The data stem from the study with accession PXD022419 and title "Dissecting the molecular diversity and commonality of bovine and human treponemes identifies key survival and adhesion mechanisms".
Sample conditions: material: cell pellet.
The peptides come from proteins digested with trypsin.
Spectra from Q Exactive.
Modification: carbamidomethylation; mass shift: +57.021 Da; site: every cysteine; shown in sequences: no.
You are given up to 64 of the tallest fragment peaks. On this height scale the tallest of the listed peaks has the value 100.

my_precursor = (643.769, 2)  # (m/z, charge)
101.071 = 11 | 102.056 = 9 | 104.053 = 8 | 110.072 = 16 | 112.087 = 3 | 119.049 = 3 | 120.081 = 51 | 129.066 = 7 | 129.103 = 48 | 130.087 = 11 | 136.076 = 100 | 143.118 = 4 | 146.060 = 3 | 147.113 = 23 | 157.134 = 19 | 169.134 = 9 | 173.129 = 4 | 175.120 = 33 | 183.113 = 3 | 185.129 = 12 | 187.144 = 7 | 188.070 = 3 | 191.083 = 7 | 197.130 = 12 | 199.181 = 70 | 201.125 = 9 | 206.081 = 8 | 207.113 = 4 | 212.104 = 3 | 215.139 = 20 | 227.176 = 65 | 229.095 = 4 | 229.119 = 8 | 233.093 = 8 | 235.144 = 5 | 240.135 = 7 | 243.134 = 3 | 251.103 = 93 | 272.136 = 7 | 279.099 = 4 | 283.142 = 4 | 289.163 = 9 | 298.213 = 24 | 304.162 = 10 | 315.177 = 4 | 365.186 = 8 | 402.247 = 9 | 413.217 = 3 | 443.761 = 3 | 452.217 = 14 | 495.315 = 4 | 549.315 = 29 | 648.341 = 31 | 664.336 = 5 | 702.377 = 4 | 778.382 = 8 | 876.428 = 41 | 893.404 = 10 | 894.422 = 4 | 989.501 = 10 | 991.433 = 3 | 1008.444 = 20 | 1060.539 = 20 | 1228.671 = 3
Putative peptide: DYDDNDFLNR
Assignment confidence: 0.99
Mods: none
Formula: C54H75N15O22
Monoisotopic mass: 1285.5211 Da
Share of listed intensity explained: 38%
Backbone bonds with an ion: 8 of 9
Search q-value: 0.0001
Protein match: M3 family oligoendopeptidase (HMPREF9195_00011, A0AA87THH3)
Location: 467-476
Measured neutral mass: 1285.523 Da
Peak labels: 136.08 = Imm-Y, 251.10 = a2+, 120.08 = Imm-F, 175.12 = y1+, 549.32 = y4+, 1008.44 = y8+, 893.40 = y7+, 402.25 = y3+, 289.16 = y2+, 778.38 = y6+, 272.14 = y2-NH3+, 664.34 = y5+, 279.10 = b2+, 112.09 = Imm-R-NH3
Likely also present: ILALGGNPVSSMK (2+), giving 147.11 = y1+, 227.18 = b2+, 298.21 = b3+, 365.19 = y3+, 452.22 = y4+, 648.34 = y6+, 876.43 = y9+